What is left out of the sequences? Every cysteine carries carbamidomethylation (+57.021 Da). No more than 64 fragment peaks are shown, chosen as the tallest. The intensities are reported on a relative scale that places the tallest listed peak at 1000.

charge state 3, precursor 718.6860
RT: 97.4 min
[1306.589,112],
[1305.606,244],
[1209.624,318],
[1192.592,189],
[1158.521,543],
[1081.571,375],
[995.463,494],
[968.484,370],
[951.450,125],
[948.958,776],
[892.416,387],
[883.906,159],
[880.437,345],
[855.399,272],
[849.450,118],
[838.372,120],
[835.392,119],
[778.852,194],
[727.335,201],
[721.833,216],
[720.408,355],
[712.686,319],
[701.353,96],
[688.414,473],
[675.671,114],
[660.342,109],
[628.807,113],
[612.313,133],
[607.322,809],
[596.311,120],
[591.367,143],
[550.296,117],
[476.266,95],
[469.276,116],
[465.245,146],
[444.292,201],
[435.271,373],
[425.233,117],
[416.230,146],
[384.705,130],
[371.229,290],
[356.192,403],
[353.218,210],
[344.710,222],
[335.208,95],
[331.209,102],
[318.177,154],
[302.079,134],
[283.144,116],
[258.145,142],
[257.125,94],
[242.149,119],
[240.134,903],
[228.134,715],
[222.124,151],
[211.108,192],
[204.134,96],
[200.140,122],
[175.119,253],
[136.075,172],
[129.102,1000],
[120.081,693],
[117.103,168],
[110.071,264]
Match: EKININHFYDCLGDFIR
Match confidence: very high, 99%
Modified residues: only the fixed ones | Elemental formula: C97H144N26O28S | Calculated monoisotopic mass: 2153.0364 Da | Intensity explained: 54% | Bond coverage: 15 of 16 | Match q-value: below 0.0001 | Stretches of unproven order: F15-I16
Identified fragments:
110.07 immonium H
120.08 immonium F
136.08 immonium Y
175.12 y1
240.13 b2-18
258.15 b2
353.22 b3-18
371.23 b3
416.23 b7-18^2
425.23 b7^2
435.27 y3
550.30 y4
607.32 y5
628.81 b10-18^2
675.67 y16^3
712.69 prec-18^3
720.41 y6
721.83 y11^2
778.85 y12^2
835.39 y13^2
849.45 b7
880.44 y7
883.91 y14-17^2
892.42 y14^2
948.96 y15^2
995.46 y8
1158.52 y9
1305.61 y10
Looks chimeric with: VQQLLQDFFNGK [z=2] - y2 204.13, b2 228.13, y3 318.18, b3 356.19, y4 465.25, b4 469.28, y5 612.31, y7 855.40, y8 968.48, y9 1081.57, y10 1209.62

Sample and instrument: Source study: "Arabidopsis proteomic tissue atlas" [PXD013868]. Species of origin: Arabidopsis thaliana. Sample conditions: strain: Columbia-0; genotype: wild type. Protease for the digest: trypsin. The mass spectrometer used was Q Exactive HF, with HCD as the fragmentation method.